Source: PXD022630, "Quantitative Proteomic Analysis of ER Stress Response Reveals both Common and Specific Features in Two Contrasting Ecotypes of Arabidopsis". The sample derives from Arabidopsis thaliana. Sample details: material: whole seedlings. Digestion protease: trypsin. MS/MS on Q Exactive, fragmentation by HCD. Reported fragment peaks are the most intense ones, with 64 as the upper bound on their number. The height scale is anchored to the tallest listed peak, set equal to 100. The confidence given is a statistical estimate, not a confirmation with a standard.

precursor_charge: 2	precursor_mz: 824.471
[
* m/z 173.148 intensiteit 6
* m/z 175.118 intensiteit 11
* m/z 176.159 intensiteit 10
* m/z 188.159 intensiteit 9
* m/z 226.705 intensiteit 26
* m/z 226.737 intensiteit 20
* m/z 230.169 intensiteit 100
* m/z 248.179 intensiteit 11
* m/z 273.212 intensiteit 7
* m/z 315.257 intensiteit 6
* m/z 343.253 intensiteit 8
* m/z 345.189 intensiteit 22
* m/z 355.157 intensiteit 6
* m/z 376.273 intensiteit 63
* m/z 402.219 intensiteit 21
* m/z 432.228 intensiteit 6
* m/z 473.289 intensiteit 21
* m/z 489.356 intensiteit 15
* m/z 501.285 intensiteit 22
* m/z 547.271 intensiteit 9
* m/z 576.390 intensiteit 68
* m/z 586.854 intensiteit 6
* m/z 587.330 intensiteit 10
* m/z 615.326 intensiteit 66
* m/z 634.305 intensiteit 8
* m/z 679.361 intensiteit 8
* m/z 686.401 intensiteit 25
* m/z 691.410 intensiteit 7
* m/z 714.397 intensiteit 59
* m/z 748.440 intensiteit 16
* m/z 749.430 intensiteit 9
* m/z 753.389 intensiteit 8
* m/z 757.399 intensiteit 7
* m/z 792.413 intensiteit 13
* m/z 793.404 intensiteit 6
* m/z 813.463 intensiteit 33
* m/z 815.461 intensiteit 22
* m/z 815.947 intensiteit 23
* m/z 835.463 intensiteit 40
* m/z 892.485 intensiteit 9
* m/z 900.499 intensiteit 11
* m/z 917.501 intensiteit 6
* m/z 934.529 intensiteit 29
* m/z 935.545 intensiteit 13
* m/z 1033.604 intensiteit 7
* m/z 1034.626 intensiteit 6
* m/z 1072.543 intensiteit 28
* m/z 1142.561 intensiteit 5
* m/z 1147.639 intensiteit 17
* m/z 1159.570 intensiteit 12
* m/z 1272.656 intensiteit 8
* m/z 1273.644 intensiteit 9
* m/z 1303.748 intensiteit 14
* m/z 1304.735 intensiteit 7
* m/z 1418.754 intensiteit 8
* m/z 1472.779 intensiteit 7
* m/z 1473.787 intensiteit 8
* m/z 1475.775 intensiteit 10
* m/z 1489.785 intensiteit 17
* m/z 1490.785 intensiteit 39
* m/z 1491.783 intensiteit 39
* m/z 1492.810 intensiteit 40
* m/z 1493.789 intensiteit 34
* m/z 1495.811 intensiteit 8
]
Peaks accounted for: y1 +K[TMT6plex] 376.27, y2 +I 489.36, y3 +S 576.39, y4 +D 691.41, y5 +G 748.44, y6 +S 835.46, y7 +V 934.53, y8 +V 1033.60, y9 +N 1147.64, y11 +GV 1303.75, b1 +[TMT6plex]-D 345.19, b2 +G 402.22, b3 +V 501.29, b4 +N 615.33, b5 +V 714.40, b6 +V 813.46, b7 +S 900.50, b9 +GD 1072.54, b10 +S 1159.57, b11 +I 1272.66, y7-17 917.50, b10-17 1142.56, a3 473.29, a4 587.33, a5 686.40, parent-18^2+ 815.46, parent-17^2+ 815.95, tag ion 230.17, y5 isotope 749.43, y7 isotope 935.55, b11 isotope 1273.64, y11 isotope 1304.74
Putative IDs:
1. [TMT6plex]-DGVNVVSGDSIK[TMT6plex]: probable, 90%
Modified residues: a TMT 6/10/11-plex tag on the N-terminus and a TMT 6/10/11-plex tag on K12; Calculated monoisotopic mass: 1646.9245 Da; Share of listed intensity explained: 66%; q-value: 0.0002